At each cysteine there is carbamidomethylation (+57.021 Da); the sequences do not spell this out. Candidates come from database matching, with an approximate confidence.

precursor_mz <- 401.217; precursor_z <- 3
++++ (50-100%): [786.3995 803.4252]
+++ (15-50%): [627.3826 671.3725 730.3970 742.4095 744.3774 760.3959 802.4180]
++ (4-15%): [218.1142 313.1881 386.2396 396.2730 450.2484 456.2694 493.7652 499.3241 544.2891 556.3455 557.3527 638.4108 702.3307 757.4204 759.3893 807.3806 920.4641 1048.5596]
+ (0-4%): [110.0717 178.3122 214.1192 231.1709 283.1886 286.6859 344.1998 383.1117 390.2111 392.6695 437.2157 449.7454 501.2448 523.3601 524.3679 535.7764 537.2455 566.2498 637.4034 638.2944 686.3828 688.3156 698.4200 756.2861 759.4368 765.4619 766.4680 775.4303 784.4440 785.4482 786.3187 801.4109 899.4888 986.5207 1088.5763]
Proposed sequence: HKIKNM[Oxidation]NSTL
Certainty: 90%
Other candidates: none
Modified residues: oxidation on M6; Formula: C50H88N16O16S; Theoretical neutral mass: 1200.6285 Da; Bonds covered: 9 of 9; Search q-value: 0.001; Protein: Phenazine biosynthesis-like domain-containing protein (PBLD, P30039); Observed mass: 1200.629 Da
Fragment annotation: 807.3806 z7+, 920.4641 z8+ +I, 1048.5596 z9+ +K, 535.7764 b9++, 283.1886 c2+ +HK, 396.2730 c3+ +I, 524.3679 c4+ +K, 638.4108 c5+ +N, 785.4482 c6+ +M[Oxidation], 899.4888 c7+ +N, 450.2484 c7++, 986.5207 c8+ +S, 493.7652 c8++, 544.2891 c9++ +T, 566.2498 z5+H+, 523.3601 c4-H+, 637.4034 c5-H+, 784.4440 c6-H+, 110.0717 imm. H

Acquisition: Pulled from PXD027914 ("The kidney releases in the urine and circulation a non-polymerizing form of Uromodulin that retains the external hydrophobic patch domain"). Sample from Homo sapiens. Sample conditions: method: Orbitrap Fusion Lumos, chymotrypsin digest, EThcD. Proteolysis was carried out with chymotrypsin. The fragmentation method was EThcD.